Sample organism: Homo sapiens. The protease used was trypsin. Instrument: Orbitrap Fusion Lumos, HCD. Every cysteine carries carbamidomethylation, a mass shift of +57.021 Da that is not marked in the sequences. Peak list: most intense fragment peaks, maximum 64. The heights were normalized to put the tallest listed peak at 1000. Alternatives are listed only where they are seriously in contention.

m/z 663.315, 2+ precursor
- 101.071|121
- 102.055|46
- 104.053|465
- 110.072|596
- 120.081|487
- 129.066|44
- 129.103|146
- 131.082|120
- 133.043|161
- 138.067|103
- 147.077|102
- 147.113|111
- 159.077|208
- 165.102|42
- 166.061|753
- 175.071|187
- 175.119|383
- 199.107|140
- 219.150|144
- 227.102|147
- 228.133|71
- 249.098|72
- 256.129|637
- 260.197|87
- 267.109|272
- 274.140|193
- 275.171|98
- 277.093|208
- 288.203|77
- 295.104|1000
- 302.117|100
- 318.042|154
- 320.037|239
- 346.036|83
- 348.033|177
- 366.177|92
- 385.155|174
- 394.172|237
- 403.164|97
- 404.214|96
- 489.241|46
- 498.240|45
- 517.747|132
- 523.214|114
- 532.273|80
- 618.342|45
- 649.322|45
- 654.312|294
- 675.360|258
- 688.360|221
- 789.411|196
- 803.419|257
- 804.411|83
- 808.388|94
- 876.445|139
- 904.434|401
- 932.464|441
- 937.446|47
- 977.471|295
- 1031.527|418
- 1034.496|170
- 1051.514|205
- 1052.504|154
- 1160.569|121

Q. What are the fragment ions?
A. 175.119 is y(1), 288.203 is y(2), 618.342 is y(5), 675.360 is y(6), 803.419 is y(7), 932.464 is y(8), 1031.527 is y(9), 1160.569 is y(10), 166.061 is b(1), 295.104 is b(2), 394.172 is b(3), 523.214 is b(4), 277.093 is b(2)-H2O, 138.067 is a(1), 267.109 is a(2), 366.177 is a(3), 654.312 is parent-H2O++, 101.071 is Q immonium, 102.055 is E immonium, 110.072 is H immonium, 133.043 is C(cam) immonium

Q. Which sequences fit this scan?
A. [Formyl]-HEVEQGCAVLR
Assignment confidence: 0.90

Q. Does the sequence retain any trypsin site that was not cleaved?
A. Missed sites: 0.

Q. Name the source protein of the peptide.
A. Talin rod domain-containing protein 1 (TLNRD1, Q9H1K6), residues 158 to 168.

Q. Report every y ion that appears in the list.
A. y1, y2, y5, y6, y7, y8, y9 and y10.